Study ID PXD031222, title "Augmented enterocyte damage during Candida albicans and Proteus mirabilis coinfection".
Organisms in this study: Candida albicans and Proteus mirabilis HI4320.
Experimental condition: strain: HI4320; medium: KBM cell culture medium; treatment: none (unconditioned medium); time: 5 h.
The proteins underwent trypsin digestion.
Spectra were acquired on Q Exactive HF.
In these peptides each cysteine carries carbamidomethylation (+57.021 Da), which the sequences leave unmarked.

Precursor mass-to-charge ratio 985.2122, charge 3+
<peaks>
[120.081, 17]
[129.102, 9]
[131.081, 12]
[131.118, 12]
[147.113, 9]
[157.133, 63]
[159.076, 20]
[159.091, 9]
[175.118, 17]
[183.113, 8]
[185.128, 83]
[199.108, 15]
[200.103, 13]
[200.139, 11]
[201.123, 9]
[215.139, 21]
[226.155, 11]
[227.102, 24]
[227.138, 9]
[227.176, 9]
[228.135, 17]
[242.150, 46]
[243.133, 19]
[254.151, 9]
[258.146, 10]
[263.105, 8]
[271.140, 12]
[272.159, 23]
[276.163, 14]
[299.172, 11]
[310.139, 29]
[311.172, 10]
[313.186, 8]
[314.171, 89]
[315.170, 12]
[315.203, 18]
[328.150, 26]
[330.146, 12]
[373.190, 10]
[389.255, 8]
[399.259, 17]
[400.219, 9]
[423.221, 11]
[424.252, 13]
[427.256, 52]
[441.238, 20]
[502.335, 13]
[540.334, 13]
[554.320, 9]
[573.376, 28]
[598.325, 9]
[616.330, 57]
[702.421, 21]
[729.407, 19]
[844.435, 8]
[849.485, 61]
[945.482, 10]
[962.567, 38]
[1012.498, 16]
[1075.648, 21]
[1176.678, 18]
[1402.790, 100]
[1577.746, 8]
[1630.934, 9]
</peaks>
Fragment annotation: 120.08 is imm. F, 157.13 is a2, 175.12 is y1, 183.11 is internal IS-H2O, 185.13 is b2, 199.11 is internal PE-CO, 200.10 is internal AQ, 200.14 is internal LN-CO, 201.12 is internal IS, 215.14 is internal TL, 227.10 is internal PE, 227.18 is internal II, 228.14 is internal LN, 243.13 is internal LE, 271.14 is internal AAQ, 276.16 is y2, 299.17 is internal ALN, 310.14 is internal PET-H2O, 313.19 is internal QAL, 314.17 is b3, 328.15 is internal PET, 389.26 is y3, 399.26 is a4, 427.26 is b4, 441.24 is internal LPET, 502.34 is y4, 540.33 is b5, 554.32 is internal PETLI, 573.38 is y5, 702.42 is y6, 849.49 is y7, 962.57 is y8, 1075.65 is y9, 1176.68 is y10, 1402.79 is y12
Best hit: ALEIISENAAQALNLPETLIFEALLTR (very high)
Mods: none
Calculated mass: 2952.6172 Da
Precursor mass error: -0.8 ppm
Bond coverage: 15 of 26
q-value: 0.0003
Species: Proteus mirabilis
Likely co-fragmented peptide: SALQFAASIAGLMITTEAMVTDLPKDEK [z=3] - 147.11 is y1, 159.08 is b2, 272.16 is b3, 400.22 is b4, 616.33 is y5, 945.48 is y8